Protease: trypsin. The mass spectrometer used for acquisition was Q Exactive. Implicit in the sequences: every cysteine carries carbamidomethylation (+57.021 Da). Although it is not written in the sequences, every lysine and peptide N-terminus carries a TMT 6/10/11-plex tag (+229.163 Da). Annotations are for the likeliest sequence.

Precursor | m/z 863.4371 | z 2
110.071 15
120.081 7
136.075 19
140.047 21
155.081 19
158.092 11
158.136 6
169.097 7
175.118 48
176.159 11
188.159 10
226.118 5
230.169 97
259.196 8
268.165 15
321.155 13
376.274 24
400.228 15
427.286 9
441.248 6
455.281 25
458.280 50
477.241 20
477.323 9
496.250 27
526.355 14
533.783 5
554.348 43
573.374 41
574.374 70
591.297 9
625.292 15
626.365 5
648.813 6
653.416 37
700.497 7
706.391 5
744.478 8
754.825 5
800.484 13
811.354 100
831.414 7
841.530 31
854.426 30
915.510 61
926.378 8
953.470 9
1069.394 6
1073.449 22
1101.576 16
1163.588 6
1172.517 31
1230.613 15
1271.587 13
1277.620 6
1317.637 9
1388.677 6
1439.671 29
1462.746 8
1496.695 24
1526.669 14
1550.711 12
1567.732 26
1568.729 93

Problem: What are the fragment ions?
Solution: y1 +R 175.118; y4 +SAY 496.250; y5 +E 625.292; y7 +GE 811.354; y8 +D 926.378; y9 +F 1073.449; y10 +V 1172.517; y11 +V 1271.587; y13 +PA 1439.671; b3 +GPA 455.281; b4 +V 554.348; b5 +V 653.416; b6 +F 800.484; b7 +D 915.510; b9 +GE 1101.576; b10 +E 1230.613; b11 +S 1317.637; b12 +A 1388.677; y1-NH3 158.092; y2-NH3 321.155; a1 259.196; a3 427.286; a4 526.355; p-H2O²⁺ 854.426; internal PA 169.097; internal PAV 268.165; immonium F 120.081; immonium Y 136.075; intact tag 230.169

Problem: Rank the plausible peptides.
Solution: GPAVVFDGEESAYR
Confidence: firm

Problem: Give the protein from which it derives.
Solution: dihydroxy-acid dehydratase (NEMVEDRAFT_v1g239399, A7RMM9), residues 407 to 420.

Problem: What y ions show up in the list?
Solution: y1, y4, y5, y7, y8, y9, y10, y11 and y13.

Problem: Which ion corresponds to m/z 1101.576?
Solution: It is b9 at m/z 1101.576: the first 9 residues (GPAVVFDGE), charge 1+.

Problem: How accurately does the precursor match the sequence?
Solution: The error is +1.4 ppm, given a calculated m/z of 863.4359.